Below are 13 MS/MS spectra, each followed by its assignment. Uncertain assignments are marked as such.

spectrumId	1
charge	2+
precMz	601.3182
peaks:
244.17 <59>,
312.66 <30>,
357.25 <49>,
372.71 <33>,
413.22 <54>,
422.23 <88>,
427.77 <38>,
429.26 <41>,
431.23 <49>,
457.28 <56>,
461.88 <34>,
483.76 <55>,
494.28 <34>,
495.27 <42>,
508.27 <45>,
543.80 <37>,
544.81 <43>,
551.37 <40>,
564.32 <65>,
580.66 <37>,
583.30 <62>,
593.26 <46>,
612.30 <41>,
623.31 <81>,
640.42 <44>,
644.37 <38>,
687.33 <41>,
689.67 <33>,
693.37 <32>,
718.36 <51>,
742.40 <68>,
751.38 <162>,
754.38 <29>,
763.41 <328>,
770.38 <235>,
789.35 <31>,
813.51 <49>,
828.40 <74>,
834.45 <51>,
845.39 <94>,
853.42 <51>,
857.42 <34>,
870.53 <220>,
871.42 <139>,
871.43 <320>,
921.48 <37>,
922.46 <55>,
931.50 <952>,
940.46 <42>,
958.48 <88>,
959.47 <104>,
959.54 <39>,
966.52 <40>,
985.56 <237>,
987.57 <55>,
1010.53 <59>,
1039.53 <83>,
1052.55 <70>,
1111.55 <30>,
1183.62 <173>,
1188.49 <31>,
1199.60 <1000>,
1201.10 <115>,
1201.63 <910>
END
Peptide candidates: {"DTDGK(+86.04)ELLPK": "40%"}
Precursor neutral mass: 1200.622 Da
Peak assignments:
parent	1201.63
y(8)	985.56
y(7)	870.53
b(7)	845.39
b(8)	958.48
y(2)	244.17
y(6)	813.51
y(3)	357.25
b(8)-H2O	940.46
y(9)^2+	543.80

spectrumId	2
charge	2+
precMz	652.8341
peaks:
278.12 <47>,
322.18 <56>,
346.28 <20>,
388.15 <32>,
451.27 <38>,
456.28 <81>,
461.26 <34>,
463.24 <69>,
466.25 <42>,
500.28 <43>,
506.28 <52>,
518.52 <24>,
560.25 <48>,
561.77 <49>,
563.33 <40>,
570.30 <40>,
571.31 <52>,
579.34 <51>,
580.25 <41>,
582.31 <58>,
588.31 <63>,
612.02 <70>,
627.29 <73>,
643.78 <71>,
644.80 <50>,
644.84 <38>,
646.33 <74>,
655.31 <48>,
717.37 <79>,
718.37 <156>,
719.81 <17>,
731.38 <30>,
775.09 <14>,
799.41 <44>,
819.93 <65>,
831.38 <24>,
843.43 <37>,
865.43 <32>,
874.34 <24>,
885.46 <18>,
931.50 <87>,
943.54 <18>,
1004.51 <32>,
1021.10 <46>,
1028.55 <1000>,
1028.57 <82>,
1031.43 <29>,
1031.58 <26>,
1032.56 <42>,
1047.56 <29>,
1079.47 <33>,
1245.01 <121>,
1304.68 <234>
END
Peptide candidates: {"EFPK(+86.04)FFTFR": "90%"}
Precursor neutral mass: 1303.654 Da
Peak assignments:
y(7)	1028.55
y(6)	931.50
y(5)	717.37
b(4)	588.31
y(2)	322.18
y(6)^2+	466.25
y(4)	570.30
b(6)-NH3	865.43

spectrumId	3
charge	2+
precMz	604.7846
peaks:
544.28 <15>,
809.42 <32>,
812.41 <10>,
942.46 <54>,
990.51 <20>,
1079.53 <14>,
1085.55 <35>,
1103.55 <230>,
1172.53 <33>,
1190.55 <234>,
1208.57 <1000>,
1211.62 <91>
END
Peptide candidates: {"EHMEK(+86.04)YGTK": "30%", "EHMEKYGTK(+86.04)": "10%"}
Precursor neutral mass: 1207.555 Da
Peak assignments (best match):
parent	1208.57
y(7)	942.46
y(8)	1079.53

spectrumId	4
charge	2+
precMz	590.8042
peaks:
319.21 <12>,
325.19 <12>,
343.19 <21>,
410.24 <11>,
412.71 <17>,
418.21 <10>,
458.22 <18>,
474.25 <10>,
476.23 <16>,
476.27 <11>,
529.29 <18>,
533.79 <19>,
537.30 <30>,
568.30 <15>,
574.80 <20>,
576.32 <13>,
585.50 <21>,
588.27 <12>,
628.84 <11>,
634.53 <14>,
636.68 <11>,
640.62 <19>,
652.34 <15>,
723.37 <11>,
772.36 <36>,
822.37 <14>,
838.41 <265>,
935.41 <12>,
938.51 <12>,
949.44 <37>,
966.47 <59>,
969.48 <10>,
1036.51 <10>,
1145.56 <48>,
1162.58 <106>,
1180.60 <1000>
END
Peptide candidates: {"K(+86.04)QWDQYVK": "90%"}
Protein match: Phosphatidylcholine transfer protein (Pctp, P53808); Precursor neutral mass: 1179.594 Da
Peak assignments:
parent	1180.60
y(6)	838.41
y(7)	966.47
y(7)-NH3	949.44
b(5)	772.36
y(4)	537.30
b(2)	343.19
y(5)	652.34
b(2)-H2O	325.19
b(6)	935.41

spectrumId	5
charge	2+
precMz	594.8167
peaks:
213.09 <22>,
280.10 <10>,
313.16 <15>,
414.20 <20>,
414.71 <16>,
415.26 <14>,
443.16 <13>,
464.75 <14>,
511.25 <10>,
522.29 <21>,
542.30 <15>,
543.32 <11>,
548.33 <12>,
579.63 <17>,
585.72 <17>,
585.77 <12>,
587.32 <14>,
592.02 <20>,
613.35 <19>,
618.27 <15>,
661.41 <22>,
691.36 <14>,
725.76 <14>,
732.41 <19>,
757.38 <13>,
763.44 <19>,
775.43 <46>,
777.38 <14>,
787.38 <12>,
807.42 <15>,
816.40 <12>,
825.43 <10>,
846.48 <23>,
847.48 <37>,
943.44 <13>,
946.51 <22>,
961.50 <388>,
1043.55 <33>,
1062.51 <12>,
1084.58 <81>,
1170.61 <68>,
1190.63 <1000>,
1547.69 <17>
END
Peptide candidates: {"NLDADIWKK(+86.04)": "30%", "NLDADIWK(+86.04)K": "10%"}
Precursor neutral mass: 1187.619 Da
Peak assignments (best match):
y(7)	961.50
y(5)	775.43
y(6)	846.48
b(4)	414.20

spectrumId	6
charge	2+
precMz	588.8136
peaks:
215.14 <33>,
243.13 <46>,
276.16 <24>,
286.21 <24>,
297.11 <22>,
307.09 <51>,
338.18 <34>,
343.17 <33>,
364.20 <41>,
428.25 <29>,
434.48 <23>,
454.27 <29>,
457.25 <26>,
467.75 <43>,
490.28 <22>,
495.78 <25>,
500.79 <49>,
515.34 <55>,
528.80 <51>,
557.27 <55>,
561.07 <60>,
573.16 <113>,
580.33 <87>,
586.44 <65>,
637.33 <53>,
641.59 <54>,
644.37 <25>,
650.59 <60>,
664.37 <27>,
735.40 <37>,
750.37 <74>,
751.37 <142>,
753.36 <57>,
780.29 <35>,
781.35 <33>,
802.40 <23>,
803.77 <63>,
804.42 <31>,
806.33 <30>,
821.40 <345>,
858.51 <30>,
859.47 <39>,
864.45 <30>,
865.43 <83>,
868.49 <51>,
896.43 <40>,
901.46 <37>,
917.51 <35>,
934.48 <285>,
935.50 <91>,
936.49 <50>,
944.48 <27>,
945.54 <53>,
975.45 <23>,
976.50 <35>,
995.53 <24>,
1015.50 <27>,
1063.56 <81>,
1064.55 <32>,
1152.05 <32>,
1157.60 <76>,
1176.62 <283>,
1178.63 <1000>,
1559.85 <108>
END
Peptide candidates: {"LELAEMK(+86.04)EK": "75%", "LELAEMKEK(+86.04)": "15%"}
Protein match: c-Myc-binding protein (Mycbp, Q9EQS3); Precursor neutral mass: 1175.613 Da
Peak assignments (best match):
y(6)	821.40
y(7)	934.48
parent	1176.62
y(5)	750.37
b(2)	243.13
y(7)^2+	467.75
b(7)	901.46
a(2)	215.14
y(2)	276.16
y(3)	490.28

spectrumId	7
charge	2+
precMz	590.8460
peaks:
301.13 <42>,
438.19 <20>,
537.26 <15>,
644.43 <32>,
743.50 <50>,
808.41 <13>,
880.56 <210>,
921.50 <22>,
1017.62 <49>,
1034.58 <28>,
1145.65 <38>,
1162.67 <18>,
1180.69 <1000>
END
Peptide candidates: {"YHHVGK(+86.04)LLK": "85%"}
Protein match: Membrane-associated progesterone receptor component 1 (Pgrmc1, O55022); Precursor neutral mass: 1179.677 Da
Peak assignments:
parent	1180.69
y(7)	880.56
y(6)	743.50
y(8)	1017.62
b(2)	301.13
y(5)	644.43
b(8)	1034.58
b(7)	921.50
b(3)	438.19
b(4)	537.26
b(6)	808.41

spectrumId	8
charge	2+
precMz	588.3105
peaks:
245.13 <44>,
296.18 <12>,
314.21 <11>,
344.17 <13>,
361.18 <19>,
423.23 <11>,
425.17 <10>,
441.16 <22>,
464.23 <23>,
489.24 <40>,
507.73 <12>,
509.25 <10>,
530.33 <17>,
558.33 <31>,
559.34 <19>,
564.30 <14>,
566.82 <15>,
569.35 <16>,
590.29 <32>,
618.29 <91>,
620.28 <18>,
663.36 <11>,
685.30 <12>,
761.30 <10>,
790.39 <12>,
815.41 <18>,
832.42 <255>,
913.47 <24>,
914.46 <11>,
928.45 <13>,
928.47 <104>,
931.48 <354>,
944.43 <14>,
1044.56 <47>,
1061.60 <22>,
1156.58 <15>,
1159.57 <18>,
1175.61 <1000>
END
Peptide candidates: {"MLVK(+86.04)EQGER": "90%"}
Protein match: Coronin-1B (Coro1b, Q9WUM3); Precursor neutral mass: 1174.606 Da
Peak assignments:
parent	1175.61
y(7)	931.48
y(6)	832.42
y(5)	618.29
y(8)	1044.56
b(2)	245.13
y(4)	489.24
b(4)	558.33
y(7)-H2O	913.47
y(3)	361.18
y(7)-NH3	914.46

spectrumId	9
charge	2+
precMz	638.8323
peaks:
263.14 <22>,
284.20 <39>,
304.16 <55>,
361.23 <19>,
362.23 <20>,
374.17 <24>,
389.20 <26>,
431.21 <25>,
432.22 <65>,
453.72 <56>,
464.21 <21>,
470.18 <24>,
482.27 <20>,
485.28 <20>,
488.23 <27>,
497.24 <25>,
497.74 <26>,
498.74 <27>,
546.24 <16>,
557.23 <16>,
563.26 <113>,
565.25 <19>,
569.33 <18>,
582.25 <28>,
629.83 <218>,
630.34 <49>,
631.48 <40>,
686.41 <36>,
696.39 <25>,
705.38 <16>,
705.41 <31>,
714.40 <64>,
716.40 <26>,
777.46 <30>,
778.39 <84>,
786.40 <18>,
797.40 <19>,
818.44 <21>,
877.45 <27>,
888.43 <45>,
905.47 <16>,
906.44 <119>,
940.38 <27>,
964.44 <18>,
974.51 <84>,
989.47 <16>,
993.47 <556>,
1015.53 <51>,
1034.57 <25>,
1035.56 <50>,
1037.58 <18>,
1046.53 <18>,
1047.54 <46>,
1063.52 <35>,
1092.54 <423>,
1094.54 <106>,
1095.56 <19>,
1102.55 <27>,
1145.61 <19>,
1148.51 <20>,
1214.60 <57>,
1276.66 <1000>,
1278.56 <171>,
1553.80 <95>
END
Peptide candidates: {"AIVSEK(+86.04)MQER": "90%"}
Protein match: Ladinin-1 (Lad1, P57016); Precursor neutral mass: 1275.650 Da
Peak assignments:
parent	1276.66
y(7)	993.47
y(8)	1092.54
parent-H2O^2+	629.83
y(6)	906.44
y(4)	563.26
y(3)	432.22
b(6)	714.40
y(6)^2+	453.72
y(2)	304.16
y(6)-H2O	888.43
b(3)	284.20
a(6)	686.41
b(9)	1102.55
y(7)-H2O^2+	488.23
y(5)^2+	389.20
y(7)^2+ iso1	497.74
y(7)^2+	497.24
b(6)-H2O	696.39
b(5)-H2O	482.27
y(4)-NH3	546.24

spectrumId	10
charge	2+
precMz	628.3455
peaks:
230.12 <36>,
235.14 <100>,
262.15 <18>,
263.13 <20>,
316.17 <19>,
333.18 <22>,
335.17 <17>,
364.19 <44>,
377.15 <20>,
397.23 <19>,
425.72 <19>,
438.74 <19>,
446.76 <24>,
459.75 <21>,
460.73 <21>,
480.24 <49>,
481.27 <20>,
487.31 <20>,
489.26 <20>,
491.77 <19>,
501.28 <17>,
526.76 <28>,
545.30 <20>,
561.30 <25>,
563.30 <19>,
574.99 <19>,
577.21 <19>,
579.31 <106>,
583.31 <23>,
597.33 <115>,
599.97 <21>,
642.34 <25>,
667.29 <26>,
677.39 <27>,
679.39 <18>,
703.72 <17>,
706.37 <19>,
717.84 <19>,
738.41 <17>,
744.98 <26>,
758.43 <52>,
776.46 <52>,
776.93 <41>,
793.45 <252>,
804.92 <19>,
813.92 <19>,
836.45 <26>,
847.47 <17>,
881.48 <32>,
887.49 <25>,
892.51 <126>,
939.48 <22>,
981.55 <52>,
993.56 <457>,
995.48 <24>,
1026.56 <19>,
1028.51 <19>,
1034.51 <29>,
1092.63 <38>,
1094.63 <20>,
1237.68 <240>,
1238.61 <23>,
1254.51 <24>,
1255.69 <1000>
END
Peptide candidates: {"YVTVK(+86.04)VFADK": "90%"}
Precursor neutral mass: 1254.676 Da
Peak assignments:
parent	1255.69
y(8)	993.56
y(6)	793.45
y(7)	892.51
y(5)	579.31
a(2)	235.14
b(6)	776.46
y(4)	480.24
b(3)	364.19
y(9)	1092.63
b(5)	677.39
y(5)-H2O	561.30
y(7)^2+	446.76
y(6)^2+	397.23

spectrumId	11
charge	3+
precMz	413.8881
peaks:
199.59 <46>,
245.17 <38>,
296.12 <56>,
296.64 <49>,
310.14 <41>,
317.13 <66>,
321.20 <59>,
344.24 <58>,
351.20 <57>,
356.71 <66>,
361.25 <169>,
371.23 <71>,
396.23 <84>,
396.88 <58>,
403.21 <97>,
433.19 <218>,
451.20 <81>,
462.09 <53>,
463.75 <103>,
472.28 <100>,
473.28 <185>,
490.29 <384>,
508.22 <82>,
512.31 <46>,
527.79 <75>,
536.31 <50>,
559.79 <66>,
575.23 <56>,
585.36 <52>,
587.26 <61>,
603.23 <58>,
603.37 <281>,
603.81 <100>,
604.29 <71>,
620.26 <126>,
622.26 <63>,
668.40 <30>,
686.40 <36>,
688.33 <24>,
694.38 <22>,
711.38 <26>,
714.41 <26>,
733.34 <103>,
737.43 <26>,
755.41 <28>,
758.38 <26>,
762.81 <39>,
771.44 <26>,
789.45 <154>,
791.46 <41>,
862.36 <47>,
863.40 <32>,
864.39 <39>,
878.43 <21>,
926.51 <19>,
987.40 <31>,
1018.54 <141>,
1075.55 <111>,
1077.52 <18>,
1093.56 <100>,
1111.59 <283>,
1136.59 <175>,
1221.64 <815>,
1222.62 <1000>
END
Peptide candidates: {"QGQHWLEK(+86.04)K": "85%", "QGQHWLEKK(+86.04)": "5%"}
Protein match: Signal peptidase complex catalytic subunit SEC11A (Sec11a, Q9R0P6); Precursor neutral mass: 1238.642 Da
Peak assignments (best match):
y(3)	490.29
y(8)	1111.59
y(4)	603.37
b(4)-H2O	433.19
y(2)	361.25
y(5)	789.45
b(5)-NH3	620.26
b(8)-H2O	1075.55
y(6)^2+	463.75
b(6)-NH3	733.34
y(3)-H2O	472.28
b(8)	1093.56
b(4)	451.20
y(7)^2+	527.79
y(4)-H2O	585.36
b(5)-H2O^2+	310.14
y(5)-H2O	771.44
y(6)	926.51

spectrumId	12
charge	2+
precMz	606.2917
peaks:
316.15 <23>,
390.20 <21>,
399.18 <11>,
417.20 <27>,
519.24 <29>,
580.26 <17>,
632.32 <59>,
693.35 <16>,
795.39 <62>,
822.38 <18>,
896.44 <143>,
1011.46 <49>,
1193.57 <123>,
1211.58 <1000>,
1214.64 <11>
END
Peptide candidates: {"K(+72.02)DTYLENEK": "90%"}
Protein match: Dolichyl-diphosphooligosaccharide--protein glycosyltransferase subunit 1 (Rpn1, Q91YQ5); Precursor neutral mass: 1210.569 Da
Peak assignments:
parent	1211.58
y(7)	896.44
y(6)	795.39
y(5)	632.32
y(8)	1011.46
y(4)	519.24
b(3)	417.20
b(2)	316.15
y(3)	390.20
b(6)	822.38
b(4)	580.26
b(5)	693.35
b(3)-H2O	399.18

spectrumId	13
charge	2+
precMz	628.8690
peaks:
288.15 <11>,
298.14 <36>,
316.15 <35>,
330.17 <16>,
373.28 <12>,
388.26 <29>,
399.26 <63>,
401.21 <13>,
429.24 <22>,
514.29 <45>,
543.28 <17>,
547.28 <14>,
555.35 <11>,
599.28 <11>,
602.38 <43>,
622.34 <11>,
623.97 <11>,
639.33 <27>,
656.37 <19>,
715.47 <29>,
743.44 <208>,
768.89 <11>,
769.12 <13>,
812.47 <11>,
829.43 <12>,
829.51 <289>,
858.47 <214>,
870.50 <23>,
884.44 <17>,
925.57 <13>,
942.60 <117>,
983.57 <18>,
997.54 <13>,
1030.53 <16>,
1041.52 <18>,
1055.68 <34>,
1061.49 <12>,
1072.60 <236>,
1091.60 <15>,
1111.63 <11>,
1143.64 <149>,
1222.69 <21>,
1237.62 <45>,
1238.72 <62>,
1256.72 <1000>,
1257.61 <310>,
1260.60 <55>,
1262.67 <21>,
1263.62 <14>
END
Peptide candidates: {"IAK(+86.04)DPSWIIK": "90%"}
Protein match: Presequence protease, mitochondrial (Pitrm1, Q8K411); Precursor neutral mass: 1255.723 Da
Peak assignments:
parent	1256.72
y(8)	1072.60
y(7)	858.47
y(6)	743.44
y(9)	1143.64
b(3)	399.26
b(4)	514.29
b(7)	884.44
b(8)	997.54
y(3)	373.28

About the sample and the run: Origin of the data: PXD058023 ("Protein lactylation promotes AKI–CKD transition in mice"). The biological material was derived from Mus musculus. The sample was digested using trypsin. Instrument | timsTOF Pro. Charge deconvolution was applied to those fragments whose charge was readable.